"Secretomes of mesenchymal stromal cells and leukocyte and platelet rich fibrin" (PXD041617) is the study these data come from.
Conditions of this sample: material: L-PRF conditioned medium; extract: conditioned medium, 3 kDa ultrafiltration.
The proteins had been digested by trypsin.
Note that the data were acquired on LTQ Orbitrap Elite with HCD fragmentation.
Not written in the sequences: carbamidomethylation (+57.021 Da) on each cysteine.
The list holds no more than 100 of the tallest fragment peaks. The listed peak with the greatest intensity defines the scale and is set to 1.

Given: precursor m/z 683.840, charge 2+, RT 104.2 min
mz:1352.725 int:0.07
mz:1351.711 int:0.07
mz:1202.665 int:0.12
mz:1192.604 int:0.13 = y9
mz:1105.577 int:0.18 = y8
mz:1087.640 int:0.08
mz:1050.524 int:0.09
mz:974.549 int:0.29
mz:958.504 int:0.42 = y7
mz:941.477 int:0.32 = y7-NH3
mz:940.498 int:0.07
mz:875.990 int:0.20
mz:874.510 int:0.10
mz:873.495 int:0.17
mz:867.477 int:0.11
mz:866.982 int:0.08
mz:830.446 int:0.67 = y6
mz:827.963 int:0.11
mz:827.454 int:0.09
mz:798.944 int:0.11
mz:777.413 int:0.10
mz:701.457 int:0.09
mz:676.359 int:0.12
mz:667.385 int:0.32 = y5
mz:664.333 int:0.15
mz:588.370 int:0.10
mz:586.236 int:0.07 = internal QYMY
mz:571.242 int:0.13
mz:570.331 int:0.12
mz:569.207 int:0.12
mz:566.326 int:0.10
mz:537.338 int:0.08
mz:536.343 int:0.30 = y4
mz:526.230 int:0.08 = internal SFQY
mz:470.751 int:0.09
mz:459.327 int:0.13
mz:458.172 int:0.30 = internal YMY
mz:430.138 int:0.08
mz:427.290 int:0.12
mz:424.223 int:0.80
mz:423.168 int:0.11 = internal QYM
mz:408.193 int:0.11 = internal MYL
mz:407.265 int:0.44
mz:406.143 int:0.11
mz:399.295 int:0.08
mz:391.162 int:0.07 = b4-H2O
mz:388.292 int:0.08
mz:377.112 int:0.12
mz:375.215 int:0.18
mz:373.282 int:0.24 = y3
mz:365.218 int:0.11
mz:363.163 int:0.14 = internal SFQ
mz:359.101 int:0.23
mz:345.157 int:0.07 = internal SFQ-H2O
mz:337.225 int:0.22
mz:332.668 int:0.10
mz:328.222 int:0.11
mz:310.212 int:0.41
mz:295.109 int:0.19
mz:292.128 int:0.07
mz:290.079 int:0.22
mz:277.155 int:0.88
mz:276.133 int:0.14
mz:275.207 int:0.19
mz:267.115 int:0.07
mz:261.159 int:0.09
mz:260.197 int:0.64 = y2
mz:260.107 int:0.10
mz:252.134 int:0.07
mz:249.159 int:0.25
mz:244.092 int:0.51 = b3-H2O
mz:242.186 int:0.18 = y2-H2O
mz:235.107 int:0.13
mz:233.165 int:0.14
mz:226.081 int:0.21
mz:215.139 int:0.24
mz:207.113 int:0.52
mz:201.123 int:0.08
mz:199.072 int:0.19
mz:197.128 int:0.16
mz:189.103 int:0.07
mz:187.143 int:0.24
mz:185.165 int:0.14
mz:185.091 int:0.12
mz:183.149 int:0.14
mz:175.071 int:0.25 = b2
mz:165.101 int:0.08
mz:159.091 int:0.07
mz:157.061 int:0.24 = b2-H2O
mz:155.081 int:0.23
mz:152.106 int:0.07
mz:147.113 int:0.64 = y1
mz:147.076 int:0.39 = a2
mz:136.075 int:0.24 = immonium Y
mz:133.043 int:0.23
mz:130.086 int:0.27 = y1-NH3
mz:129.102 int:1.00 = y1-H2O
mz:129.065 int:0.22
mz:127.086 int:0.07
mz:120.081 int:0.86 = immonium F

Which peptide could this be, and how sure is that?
{"SSSFQYMYLLK": "confident, 99%"}

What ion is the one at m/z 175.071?
That's b2 at m/z 175.071, in other words the first 2 residues (SS), charge 1+.

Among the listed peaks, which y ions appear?
y1, y2, y3, y4, y5, y6, y7, y8 and y9.

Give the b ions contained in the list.
b2.